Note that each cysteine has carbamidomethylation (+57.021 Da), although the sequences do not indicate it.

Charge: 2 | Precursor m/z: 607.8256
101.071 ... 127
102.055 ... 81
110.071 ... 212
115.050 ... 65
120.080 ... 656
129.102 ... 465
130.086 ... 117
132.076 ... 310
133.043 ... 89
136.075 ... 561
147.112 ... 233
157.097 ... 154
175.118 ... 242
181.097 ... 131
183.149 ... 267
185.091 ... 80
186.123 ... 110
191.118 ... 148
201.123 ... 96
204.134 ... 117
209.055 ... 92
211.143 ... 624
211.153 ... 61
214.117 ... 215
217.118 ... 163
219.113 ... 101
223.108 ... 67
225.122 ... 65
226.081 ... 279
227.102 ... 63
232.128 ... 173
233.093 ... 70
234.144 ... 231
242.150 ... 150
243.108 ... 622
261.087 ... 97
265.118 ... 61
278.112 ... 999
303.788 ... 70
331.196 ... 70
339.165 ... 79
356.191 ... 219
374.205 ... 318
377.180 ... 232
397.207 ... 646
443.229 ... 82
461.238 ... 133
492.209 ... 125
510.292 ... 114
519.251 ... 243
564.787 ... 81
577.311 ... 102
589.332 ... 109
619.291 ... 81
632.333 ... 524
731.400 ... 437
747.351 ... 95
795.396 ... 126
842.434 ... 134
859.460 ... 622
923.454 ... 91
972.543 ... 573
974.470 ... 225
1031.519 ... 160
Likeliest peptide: NQLQVITQDR
Confidence: 0.99
Also possible: none close
Mods: none | Matched intensity: 29% | Bond coverage: 6 of 9 | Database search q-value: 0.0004 | Protein match: CAP-Gly domain-containing linker protein 1-like (LOC116296118, A0A6P8I5A1) | Residues: 850-859 | Measured neutral mass: 1213.637 Da | Stretches of unproven order: N1-Q2, T7-D9
Fragment assignments:
175.118,y1
519.251,y4
632.333,y5
731.400,y6
859.460,y7
972.543,y8
243.108,b2
356.191,b3
842.434,y7-NH3
226.081,b2-NH3
339.165,b3-NH3
101.071,imm Q

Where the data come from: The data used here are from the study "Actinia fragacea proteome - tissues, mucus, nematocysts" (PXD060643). Material from Actinia fragacea was analysed. Recorded for this sample: extract: SDT buffer protein extract, trypsin digest. Digestion was done with trypsin. Precursors were fragmented using HCD; instrument: Q Exactive HF.